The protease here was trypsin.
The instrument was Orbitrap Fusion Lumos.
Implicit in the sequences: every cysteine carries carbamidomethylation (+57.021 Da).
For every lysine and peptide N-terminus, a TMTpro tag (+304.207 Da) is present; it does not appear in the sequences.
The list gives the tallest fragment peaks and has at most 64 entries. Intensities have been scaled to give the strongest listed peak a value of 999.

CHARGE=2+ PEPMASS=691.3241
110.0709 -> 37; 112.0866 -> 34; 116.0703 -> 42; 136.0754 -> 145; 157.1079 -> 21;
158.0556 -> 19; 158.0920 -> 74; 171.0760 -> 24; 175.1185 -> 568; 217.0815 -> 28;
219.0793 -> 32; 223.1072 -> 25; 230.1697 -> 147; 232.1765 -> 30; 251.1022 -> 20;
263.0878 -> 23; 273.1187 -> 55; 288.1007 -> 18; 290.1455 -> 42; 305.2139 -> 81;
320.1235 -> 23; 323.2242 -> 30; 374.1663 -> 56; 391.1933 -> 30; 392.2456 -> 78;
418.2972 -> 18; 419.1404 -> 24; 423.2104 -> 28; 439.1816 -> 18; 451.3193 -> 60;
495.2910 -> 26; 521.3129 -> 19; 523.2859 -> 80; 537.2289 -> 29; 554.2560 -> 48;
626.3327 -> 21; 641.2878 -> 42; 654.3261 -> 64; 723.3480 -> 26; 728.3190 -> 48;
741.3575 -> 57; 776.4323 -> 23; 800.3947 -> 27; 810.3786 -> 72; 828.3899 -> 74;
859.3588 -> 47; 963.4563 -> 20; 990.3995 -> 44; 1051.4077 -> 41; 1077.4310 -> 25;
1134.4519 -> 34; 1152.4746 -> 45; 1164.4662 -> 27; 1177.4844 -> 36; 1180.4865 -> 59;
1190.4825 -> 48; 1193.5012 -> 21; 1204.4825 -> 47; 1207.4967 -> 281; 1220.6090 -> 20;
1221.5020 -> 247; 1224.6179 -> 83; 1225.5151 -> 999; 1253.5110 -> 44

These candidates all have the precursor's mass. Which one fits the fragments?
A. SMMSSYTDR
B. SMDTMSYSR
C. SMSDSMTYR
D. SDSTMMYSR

A - SMMSSYTDR. Matched b and y ions stand at 13 for A, 5 for B, 5 for C and 3 for D.

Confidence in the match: 99%
Identified fragments: immonium R-NH3 (112.09), immonium Y (136.08), y1-H2O (157.11), y1-NH3 (158.09), y1 (175.12), y2-NH3 (273.12), y2 (290.15), intact tag (305.21), y3-NH3 (374.17), y3 (391.19), b1 (392.25), int(SSYT) (439.18), a2 (495.29), b2 (523.29), y4-NH3 (537.23), y4 (554.26), a3 (626.33), y5 (641.29), b3 (654.33), b4-H2O (723.35), y6 (728.32), b4 (741.36), a5 (800.39), b5-H2O (810.38), b5 (828.39), y7 (859.36), y8 (990.40)